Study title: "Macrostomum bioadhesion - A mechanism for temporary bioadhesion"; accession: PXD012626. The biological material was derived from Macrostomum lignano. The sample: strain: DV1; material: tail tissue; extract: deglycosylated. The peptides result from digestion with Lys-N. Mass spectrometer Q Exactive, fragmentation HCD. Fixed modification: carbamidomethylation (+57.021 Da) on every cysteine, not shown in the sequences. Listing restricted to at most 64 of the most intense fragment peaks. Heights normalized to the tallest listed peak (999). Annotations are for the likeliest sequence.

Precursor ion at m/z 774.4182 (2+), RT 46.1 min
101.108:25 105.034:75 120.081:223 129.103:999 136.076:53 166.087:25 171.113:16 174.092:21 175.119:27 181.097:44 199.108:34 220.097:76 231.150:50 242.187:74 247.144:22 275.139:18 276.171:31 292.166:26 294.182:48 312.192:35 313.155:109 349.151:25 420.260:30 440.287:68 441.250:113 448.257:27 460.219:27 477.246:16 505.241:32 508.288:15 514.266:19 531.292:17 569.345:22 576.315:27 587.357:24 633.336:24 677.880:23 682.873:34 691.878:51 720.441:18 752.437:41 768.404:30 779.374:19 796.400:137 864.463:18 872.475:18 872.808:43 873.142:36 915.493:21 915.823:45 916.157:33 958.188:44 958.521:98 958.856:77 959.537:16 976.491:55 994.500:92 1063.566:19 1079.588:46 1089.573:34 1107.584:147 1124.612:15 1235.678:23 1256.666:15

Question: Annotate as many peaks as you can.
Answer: {"y1 +F": 166.09, "y2 +F": 313.16, "y3 +K": 441.25, "y6 +PTI": 752.44, "y7 +Y": 915.49, "y11": 1256.67, "b2 +KY": 292.17, "b4 +GV": 448.26, "b5 +Q": 576.32, "b6 +G": 633.34, "b7 +Y": 796.40, "b9 +PT": 994.50, "b10 +I": 1107.58, "b11 +K": 1235.68, "b12++ +F": 691.88, "b2-NH3": 275.14, "b7-NH3": 779.37, "b9-H2O": 976.49, "b10-H2O": 1089.57, "b12-H2O++": 682.87, "a1": 101.11, "a4": 420.26, "a7": 768.40, "a10": 1079.59, "internal PTI-H2O": 294.18, "internal PTI": 312.19, "internal QGY": 349.15, "internal PTIK": 440.29, "internal PTIKF": 587.36, "immonium F": 120.08, "immonium Y": 136.08}

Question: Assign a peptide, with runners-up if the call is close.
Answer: {"KYGVQGYPTIKFF": "99%"}

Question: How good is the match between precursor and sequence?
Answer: Taking 774.4165 as the calculated m/z, the error equals +2.2 ppm.